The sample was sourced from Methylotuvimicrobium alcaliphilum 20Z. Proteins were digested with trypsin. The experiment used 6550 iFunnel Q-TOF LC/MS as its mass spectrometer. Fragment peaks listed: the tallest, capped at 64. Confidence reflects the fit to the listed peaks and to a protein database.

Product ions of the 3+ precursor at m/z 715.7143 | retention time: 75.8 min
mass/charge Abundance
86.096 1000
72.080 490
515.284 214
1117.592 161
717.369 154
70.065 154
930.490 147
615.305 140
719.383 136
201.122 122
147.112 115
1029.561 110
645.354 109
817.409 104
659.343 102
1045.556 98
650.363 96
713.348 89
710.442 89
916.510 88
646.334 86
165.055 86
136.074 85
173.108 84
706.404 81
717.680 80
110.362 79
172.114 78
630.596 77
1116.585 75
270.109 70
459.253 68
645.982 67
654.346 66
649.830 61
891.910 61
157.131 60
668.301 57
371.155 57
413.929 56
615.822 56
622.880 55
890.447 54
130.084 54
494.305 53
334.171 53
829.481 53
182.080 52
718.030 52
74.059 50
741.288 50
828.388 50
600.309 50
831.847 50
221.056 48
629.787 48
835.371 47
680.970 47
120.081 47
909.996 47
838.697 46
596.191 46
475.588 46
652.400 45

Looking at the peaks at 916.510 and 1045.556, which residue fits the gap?
It works out to 129.046, which fits glutamate (E) (residue mass 129.043).

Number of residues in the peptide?
Peptide length = 19 residues.

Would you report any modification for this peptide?
No, there is none to report.

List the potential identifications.
KPELDAYLVAESIAQQLEK
Assignment confidence: high

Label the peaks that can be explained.
immonium P	70.07
immonium V	72.08
immonium L/I	86.10
y(1)-NH3	130.08
immonium Y	136.07
y(1)	147.11
internal SI	201.12
b(9)++	515.28
y(5)	645.35
b(12)-H2O++	649.83
b(6)	654.35
b(7)	817.41
y(7)	829.48
y(8)	916.51
b(8)	930.49
b(9)	1029.56
y(9)	1045.56
y(10)	1116.59

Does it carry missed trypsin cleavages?
No.